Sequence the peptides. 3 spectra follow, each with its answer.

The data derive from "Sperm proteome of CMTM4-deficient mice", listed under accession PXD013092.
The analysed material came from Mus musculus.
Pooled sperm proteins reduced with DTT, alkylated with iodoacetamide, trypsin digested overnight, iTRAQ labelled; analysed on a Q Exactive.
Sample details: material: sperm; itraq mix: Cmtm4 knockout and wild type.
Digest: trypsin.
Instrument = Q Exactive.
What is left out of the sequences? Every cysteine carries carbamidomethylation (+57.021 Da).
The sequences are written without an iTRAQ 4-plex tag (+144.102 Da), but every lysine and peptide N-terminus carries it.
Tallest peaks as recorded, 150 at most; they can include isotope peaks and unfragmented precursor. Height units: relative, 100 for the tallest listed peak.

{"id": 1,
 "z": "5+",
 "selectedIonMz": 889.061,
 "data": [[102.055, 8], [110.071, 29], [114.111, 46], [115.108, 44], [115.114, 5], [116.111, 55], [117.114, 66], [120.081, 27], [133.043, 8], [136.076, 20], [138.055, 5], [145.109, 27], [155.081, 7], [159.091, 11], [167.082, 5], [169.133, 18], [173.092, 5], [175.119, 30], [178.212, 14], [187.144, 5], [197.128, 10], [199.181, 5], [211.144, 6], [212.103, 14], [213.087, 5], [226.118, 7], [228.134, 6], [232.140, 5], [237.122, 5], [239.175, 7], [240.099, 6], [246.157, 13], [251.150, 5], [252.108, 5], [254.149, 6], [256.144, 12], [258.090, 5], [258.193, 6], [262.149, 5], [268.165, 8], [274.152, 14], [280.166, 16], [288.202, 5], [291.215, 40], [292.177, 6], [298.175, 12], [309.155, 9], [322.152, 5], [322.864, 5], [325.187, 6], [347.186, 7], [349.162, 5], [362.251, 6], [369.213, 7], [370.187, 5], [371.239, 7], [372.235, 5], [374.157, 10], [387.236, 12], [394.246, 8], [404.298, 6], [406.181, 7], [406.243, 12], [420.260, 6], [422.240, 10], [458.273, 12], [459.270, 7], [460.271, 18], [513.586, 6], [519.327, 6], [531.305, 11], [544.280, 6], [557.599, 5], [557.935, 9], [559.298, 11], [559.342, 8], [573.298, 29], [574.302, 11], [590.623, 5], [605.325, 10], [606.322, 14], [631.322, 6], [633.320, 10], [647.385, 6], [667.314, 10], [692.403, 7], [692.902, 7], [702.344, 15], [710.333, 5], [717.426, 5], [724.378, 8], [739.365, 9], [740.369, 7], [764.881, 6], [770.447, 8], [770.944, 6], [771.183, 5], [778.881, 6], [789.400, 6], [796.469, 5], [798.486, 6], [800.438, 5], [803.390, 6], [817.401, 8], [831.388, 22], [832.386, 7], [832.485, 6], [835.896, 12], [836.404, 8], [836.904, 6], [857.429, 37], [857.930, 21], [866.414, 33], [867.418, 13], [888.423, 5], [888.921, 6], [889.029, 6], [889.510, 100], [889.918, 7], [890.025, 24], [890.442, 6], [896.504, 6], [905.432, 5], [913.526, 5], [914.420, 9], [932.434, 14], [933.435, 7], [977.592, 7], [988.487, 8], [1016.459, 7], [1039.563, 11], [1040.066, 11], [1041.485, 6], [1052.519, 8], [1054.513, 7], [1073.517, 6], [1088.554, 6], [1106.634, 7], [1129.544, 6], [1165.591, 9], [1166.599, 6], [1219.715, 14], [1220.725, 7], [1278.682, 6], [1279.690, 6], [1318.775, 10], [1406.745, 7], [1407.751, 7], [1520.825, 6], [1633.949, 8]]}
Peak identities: 175.119 y1, 262.149 y2, 866.414 y7, 1052.519 y9, 1165.591 y10, 1278.682 y11, 1406.745 y12, 1039.563 y18^2, 274.152 b1, 387.236 b2, 458.273 b3, 573.298 b4, 702.344 b5, 831.388 b6, 932.434 b7, 778.881 b13^2, 835.896 b14^2, 557.599 b14^3, 914.420 b7-H2O, 246.157 a1, 803.390 a6, 254.149 internal-VPG, 280.166 internal-TPV-H2O, 298.175 internal-TPV, 309.155 internal-PPN, 325.187 internal-PNL, 349.162 internal-PHN, 406.181 internal-GPHN, 422.240 internal-LPPN, 559.298 internal-PPNLH, 102.055 E immonium, 110.071 H immonium, 136.076 Y immonium, 159.091 W immonium, 145.109 tag ion, 114.111 reporter, 115.108 reporter, 115.114 reporter, 116.111 reporter, 117.114 reporter, 557.935 b14^3 iso1, 574.302 b4 iso1, 832.386 b6 iso1, 836.404 b14^2 iso1, 836.904 b14^2 iso2, 867.418 y7 iso1, 933.435 b7 iso1, 1040.066 y18^2 iso1, 1166.599 y10 iso1, 1279.690 y11 iso1, 1407.751 y12 iso1
Candidate peptides:
1. ELADEETPVHGPHNPWPVTLPPNLHLQILSVPGWTYSR | 0.90
Backbone bonds with an ion: 17 of 37 | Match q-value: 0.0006 | Precursor neutral mass: 4440.269 Da | Residues whose order the peaks leave open: P8-H13, P15-L20, P21-L26, S30-V31, P32-Y36

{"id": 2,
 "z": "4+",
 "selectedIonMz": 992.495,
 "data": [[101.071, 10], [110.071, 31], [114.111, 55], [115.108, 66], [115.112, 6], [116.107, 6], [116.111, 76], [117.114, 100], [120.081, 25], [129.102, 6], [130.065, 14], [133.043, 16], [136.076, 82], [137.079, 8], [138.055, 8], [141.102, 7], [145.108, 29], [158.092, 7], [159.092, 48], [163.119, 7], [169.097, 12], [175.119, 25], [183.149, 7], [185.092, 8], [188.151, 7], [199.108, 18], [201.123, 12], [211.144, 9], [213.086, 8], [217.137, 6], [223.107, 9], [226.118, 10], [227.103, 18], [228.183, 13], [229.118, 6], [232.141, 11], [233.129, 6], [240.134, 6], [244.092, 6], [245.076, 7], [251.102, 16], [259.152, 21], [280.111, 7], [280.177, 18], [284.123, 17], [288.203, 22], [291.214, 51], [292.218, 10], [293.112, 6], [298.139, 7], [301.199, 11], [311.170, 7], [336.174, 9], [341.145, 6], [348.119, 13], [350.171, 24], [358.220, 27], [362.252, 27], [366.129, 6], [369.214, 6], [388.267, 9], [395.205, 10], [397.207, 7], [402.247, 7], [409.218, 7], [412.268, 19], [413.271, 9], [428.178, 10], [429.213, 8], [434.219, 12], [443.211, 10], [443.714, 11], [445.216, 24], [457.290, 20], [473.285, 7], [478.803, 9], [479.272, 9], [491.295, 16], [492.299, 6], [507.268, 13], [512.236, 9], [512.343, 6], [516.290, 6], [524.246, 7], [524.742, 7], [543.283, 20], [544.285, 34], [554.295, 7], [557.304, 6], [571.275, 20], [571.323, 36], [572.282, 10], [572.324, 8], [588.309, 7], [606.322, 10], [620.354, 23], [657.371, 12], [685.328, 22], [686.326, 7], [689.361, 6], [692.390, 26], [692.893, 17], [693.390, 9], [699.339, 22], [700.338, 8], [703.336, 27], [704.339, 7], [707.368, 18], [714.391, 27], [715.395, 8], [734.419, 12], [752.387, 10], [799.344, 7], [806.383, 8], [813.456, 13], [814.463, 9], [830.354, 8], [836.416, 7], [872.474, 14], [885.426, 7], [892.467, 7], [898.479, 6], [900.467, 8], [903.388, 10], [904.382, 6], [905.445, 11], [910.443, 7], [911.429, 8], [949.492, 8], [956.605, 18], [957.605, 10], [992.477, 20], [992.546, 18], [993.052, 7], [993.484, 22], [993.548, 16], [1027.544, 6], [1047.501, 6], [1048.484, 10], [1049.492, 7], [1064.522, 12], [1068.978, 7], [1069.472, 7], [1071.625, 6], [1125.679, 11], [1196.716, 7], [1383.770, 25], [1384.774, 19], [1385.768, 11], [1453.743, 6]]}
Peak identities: 291.214 y1, 362.252 y2, 491.295 y3, 606.322 y4, 707.368 y5, 836.416 y6, 949.492 y7, 1064.522 y8, 259.152 b1, 445.216 b3, 544.285 b4, 657.371 b5, 714.391 b6, 900.467 b7, 473.285 y3-H2O, 588.309 y4-H2O, 689.361 y5-H2O, 1047.501 y8-NH3, 524.246 y8-NH3^2, 516.290 a4, 872.474 a7, 284.123 internal-PEG, 341.145 internal-PEN, 397.207 internal-PEGI, 512.236 internal-PEGID, 101.071 Q immonium, 136.076 Y immonium, 159.092 W immonium, 145.108 tag ion, 114.111 reporter, 115.108 reporter, 115.112 reporter, 116.107 reporter, 116.111 reporter, 117.114 reporter, 137.079 Y immonium iso1, 292.218 y1 iso1, 492.299 y3 iso1, 715.395 b6 iso1
Candidate peptides:
1. NGEVLGWPENQWRPPLPDNYPEGIDLETDEAK | 0.90
Backbone bonds with an ion: 14 of 31 | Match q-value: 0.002 | Precursor neutral mass: 3965.951 Da | Residues whose order the peaks leave open: G2-E3, P8-I24

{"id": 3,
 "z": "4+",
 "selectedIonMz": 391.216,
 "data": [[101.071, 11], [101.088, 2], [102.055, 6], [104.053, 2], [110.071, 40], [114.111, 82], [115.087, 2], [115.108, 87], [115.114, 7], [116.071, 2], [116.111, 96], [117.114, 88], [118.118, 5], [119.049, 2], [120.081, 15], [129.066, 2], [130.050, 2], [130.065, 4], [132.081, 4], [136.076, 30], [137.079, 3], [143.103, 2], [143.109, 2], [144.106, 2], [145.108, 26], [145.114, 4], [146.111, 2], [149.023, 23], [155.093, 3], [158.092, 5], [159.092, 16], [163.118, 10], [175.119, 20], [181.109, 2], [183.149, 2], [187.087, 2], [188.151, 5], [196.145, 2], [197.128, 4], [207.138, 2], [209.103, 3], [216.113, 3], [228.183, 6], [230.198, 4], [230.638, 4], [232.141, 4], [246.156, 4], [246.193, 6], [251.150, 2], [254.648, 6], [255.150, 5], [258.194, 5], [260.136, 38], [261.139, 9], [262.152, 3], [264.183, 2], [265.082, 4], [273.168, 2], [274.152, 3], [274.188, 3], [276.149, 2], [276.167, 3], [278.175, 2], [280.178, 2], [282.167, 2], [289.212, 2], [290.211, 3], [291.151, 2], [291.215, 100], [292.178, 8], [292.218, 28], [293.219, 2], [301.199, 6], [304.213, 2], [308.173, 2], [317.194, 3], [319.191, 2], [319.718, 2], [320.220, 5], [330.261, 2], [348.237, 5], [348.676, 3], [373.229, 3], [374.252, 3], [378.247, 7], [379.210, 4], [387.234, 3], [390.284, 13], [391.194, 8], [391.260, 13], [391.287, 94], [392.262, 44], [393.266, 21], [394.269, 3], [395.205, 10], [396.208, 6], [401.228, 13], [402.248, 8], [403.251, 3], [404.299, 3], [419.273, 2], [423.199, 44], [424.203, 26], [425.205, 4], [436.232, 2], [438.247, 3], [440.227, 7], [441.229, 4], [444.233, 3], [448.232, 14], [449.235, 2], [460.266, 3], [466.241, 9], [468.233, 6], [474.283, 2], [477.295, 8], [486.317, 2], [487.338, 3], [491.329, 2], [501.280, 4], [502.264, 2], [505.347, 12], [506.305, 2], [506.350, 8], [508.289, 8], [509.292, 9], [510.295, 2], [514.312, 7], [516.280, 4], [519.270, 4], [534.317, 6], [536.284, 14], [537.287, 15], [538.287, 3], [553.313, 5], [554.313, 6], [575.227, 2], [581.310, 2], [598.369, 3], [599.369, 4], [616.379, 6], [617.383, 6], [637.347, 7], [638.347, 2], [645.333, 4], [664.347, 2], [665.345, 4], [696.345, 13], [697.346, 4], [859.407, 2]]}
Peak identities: 291.215 y1, 282.167 b1, 468.233 b3, 696.345 b5, 348.676 b5^2, 859.407 b6, 274.188 y1-NH3, 102.055 E immonium, 110.071 H immonium, 136.076 Y immonium, 145.108 tag ion, 114.111 reporter, 115.108 reporter, 115.114 reporter, 116.111 reporter, 117.114 reporter, 118.118 reporter iso1, 137.079 Y immonium iso1, 146.111 tag ion iso1, 292.218 y1 iso1, 293.219 y1 iso2, 697.346 b5 iso1
Candidate peptides:
1. HGEIDYEAIVK | 0.90
Backbone bonds with an ion: 5 of 10 | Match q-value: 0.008 | Precursor neutral mass: 1560.835 Da | Residues whose order the peaks leave open: G2-E3, I4-D5, E7-V10